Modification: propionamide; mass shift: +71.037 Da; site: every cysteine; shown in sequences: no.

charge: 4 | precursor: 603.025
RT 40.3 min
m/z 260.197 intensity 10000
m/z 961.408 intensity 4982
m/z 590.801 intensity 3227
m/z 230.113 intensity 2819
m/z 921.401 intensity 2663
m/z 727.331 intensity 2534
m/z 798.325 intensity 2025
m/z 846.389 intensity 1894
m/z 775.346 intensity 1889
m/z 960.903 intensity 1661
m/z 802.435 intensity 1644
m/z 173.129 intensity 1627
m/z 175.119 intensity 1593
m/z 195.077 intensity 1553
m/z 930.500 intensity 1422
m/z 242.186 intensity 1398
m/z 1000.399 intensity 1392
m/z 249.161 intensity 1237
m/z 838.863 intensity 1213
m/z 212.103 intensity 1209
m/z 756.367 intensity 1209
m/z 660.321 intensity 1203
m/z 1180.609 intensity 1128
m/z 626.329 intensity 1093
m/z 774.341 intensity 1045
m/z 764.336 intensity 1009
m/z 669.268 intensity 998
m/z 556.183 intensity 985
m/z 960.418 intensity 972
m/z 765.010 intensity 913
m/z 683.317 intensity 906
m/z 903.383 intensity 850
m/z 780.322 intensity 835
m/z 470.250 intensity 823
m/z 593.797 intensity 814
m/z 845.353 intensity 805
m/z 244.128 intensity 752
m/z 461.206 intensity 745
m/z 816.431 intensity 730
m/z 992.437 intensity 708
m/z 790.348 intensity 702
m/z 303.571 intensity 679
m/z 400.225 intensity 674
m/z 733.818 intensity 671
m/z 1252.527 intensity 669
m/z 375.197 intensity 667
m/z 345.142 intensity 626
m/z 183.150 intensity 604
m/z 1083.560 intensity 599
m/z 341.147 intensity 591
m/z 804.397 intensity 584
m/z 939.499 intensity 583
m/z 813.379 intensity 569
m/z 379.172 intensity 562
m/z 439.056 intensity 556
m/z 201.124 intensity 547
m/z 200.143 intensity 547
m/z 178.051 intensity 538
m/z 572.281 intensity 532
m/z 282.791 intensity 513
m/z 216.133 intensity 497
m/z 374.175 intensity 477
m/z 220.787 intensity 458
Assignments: 260.20 is y_2, 590.80 is y_11++, 230.11 is b_2, 727.33 is y_19+++, 802.44 is y_7, 242.19 is y_2-H2O, 212.10 is b_2-H2O, 756.37 is y_14++, 1180.61 is y_11, 626.33 is y_12++, 556.18 is internal DECH, 683.32 is y_13-NH3++, 470.25 is y_8++, 345.14 is b_3, 1083.56 is y_10, 804.40 is y_15-NH3++, 939.50 is y_8, 379.17 is internal PGSH, 374.18 is internal IEM
Best match: TQDECHIEMAPGSHAQEVDIK, 0.90
Molecular formula: C99H157N29O37S2
Share of listed intensity explained: 41%
Source protein: Podocalyxin (PODXL, F1MLI8)
Organism: Bos taurus
Neutral mass: 2408.071 Da

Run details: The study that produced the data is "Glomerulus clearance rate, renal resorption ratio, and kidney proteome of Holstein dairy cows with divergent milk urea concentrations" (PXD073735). This one is from Bos taurus. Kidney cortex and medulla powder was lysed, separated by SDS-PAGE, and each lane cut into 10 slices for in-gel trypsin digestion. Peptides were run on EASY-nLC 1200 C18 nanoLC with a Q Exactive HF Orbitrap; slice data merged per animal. The sample: strain: German Holstein; material: kidney cortex and medulla; medium: total mixed ration, 15% crude protein. The protease here was trypsin. The peptides were measured on Q Exactive HF.